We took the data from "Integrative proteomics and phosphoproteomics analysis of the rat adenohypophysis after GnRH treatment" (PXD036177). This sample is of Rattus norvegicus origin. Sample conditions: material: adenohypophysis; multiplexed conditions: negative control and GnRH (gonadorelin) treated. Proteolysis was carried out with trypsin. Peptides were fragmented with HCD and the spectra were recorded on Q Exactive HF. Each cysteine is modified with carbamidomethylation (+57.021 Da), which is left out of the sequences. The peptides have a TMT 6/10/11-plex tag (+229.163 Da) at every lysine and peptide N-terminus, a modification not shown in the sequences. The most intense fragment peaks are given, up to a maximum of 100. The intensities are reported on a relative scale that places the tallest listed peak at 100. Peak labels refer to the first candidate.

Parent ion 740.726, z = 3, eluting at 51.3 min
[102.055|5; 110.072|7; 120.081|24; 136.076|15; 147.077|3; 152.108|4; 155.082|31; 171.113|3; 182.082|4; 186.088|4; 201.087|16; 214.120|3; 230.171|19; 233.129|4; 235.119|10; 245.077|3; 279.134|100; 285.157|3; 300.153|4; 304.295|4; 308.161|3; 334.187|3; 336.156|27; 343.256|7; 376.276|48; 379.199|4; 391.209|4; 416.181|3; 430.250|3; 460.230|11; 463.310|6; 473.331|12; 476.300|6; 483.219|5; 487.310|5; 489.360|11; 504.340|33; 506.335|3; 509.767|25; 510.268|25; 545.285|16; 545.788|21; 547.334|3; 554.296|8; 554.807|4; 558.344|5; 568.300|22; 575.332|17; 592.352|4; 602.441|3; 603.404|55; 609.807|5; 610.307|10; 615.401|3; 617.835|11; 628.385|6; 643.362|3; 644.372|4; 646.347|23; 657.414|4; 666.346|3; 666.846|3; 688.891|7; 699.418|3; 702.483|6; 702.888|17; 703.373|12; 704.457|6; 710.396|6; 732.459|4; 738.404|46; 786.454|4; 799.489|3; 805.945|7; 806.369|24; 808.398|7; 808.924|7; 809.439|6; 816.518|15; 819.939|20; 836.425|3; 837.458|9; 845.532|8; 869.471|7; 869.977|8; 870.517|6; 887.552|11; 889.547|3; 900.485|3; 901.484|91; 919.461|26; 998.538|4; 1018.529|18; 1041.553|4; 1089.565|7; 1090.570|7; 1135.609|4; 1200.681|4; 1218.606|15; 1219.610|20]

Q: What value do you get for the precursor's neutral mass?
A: From (m/z − 1.00728) × 3 we get 2219.156 Da.

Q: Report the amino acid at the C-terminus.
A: Tyrosine, Y.

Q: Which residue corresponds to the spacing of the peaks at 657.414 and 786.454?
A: The residue mass of glutamate (E) is 129.043, which matches the gap of 129.040.

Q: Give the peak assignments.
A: [(182.082, "y1 +Y"), (279.134, "y2 +P"), (336.156, "y3 +G"), (483.219, "y4 +F"), (343.256, "b1 +I"), (558.344, "b3 +SQ"), (657.414, "b4 +V"), (786.454, "b5 +E"), (901.484, "b6 +D"), (998.538, "b7 +P"), (568.300, "b8^2 +H"), (617.835, "b9^2 +V"), (646.347, "b10^2 +G"), (702.888, "b11^2 +L"), (738.404, "b12^2 +A"), (819.939, "b13^2 +Y"), (869.471, "b14^2 +V"), (334.187, "internal PHV"), (391.209, "internal PHVG"), (575.332, "internal PHVGLA"), (102.055, "immonium E"), (110.072, "immonium H"), (120.081, "immonium F"), (136.076, "immonium Y"), (230.171, "whole tag"), (869.977, "b14^2+i")]

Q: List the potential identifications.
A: ISQVEDPHVGLAYVFGPY
Certainty: 0.99

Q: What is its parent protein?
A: Collagen alpha-1(XVIII) chain (Col18a1, A0A8I6GLR1), residues 513 to 530.